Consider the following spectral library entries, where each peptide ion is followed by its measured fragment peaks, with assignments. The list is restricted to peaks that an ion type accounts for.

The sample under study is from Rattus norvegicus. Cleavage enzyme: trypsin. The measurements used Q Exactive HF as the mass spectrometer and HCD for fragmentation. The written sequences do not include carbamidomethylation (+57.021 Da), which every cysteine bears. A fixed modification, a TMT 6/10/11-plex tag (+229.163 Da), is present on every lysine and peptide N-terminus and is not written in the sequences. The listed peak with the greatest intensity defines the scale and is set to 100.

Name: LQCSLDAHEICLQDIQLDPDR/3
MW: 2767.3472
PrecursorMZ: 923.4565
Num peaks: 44
110.072 44 imm. H
175.119 25 y1
209.103 5 internal AH
230.170 8 intact tag
267.109 4 internal HE
338.146 7 internal AHE
343.254 6 b1
370.173 4 y3-NH3
387.199 100 y3
471.314 4 b2
502.225 9 y4
577.796 34 b8++
615.312 6 y5
631.345 3 b3
633.316 3 b9-H2O++
642.317 80 b9++
698.859 25 b10++
718.379 5 b4
743.369 11 y6
778.874 20 b11++
831.459 4 b5
835.417 6 b12++
856.454 17 y7
876.422 5 y14++
899.445 9 b13++
911.948 5 y15++
917.788 10 precursor-NH3+++
946.488 39 b6
956.961 22 b14++
971.479 15 y8
1013.504 5 b15++
1017.524 38 b7
1077.536 6 b16++
1082.520 4 y9-NH3
1099.538 15 y9
1154.585 6 b8
1191.596 10 b18++
1212.620 14 y10
1283.635 4 b9
1355.635 3 y11-NH3
1372.654 26 y11
1396.712 4 b10
1485.742 18 y12
1614.778 10 y13
Estimated confidence: confident

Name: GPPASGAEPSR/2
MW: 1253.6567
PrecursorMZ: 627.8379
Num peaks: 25
112.087 11 imm. R-NH3
158.092 8 y1-NH3
175.119 63 y1
185.092 7 internal PS
230.170 70 intact tag
245.125 7 y2-NH3
259.196 12 a1
287.192 61 b1
342.178 50 y3-NH3
359.204 100 y3
384.244 11 b2
484.745 25 y10++
552.328 13 b4
616.313 8 y6
618.833 37 precursor-H2O++
619.325 9 precursor-NH3++
639.371 9 b5
696.396 9 b6
703.336 7 y7
739.426 6 a7
767.424 16 b7
868.470 16 a8
871.424 23 y9
896.470 97 b8
968.485 39 y10
Estimated confidence: confident

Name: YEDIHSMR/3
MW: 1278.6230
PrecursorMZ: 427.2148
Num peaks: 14
102.055 5 imm. E
110.072 100 imm. H
136.076 2 imm. Y
175.119 3 y1
230.171 17 intact tag
256.624 2 y4-H2O++
265.630 5 y4++
322.172 2 y5++
365.239 3 a1
494.282 3 a2
522.277 17 b2
530.250 4 y4
637.304 11 b3
750.389 2 b4
Estimated confidence: fairly confident